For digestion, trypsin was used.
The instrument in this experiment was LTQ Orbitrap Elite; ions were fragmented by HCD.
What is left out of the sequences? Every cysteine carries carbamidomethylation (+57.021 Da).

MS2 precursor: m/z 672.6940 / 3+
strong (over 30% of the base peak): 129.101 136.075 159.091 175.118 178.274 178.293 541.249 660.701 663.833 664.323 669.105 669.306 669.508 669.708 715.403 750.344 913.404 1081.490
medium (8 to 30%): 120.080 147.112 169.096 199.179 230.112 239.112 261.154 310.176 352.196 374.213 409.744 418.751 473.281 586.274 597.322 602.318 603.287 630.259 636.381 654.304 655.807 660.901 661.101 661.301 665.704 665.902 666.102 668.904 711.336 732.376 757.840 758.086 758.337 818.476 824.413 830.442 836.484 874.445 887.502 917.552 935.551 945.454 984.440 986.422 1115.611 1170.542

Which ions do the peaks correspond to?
[(175.118, "y1+"), (374.213, "y3+"), (603.287, "y5+"), (750.344, "y6+"), (913.404, "y7+"), (984.440, "y8+"), (1081.490, "y9+"), (541.249, "y9++"), (636.381, "b6+"), (836.484, "b8+"), (418.751, "b8++"), (935.551, "b9+"), (310.176, "b6-NH3++"), (818.476, "b8-H2O+"), (409.744, "b8-H2O++"), (917.552, "b9-H2O+"), (120.080, "F immonium"), (136.075, "Y immonium")]

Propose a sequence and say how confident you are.
- KVTHAVVTVPAYFNDAQR [very high, 99%]

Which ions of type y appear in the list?
y1, y3, y5, y6, y7, y8 and y9.